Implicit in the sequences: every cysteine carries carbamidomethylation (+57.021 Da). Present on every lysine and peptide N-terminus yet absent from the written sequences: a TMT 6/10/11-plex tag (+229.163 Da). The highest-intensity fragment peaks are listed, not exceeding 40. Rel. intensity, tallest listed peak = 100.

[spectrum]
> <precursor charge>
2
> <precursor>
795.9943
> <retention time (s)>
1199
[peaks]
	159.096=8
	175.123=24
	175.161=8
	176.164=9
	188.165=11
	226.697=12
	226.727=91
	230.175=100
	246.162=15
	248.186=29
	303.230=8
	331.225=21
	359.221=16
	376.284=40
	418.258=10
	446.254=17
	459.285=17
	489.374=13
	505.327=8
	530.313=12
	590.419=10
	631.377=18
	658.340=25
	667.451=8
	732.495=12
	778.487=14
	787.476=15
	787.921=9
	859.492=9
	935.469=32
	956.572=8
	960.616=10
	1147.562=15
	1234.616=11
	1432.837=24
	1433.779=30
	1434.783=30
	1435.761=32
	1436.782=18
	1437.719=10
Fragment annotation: 376.284 -> y_1 +K; 489.374 -> y_2 +I; 590.419 -> y_3 +T; 732.495 -> y_5 +AA; 960.616 -> y_7 +ID; 331.225 -> b_1 +T; 459.285 -> b_2 +Q; 631.377 -> b_4 +AT; 859.492 -> b_6 +ID; 303.230 -> a_1; 787.476 -> parent-NH3^2+; 230.175 -> whole tag
Proposed sequence: TQATIDAATIK (confidence 99%)
Modifications: only the fixed ones
Neutral mass: 1589.974 Da
Order taken from the database: A3-T4, I5-D6

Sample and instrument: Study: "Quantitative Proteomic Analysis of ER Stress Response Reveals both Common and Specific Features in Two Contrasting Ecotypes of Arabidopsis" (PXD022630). This one is from Arabidopsis thaliana. Whole 9-day-old seedlings treated 12 h with 5 µg/mL tunicamycin or untreated; urea lysis, TCA precipitation, trypsin digestion, TMT labelling, high-pH reverse-phase fractionation, nanoLC-MS/MS on Q Exactive Plus. Experimental condition: material: whole seedlings. The proteins underwent trypsin digestion. Method used for fragmentation: HCD.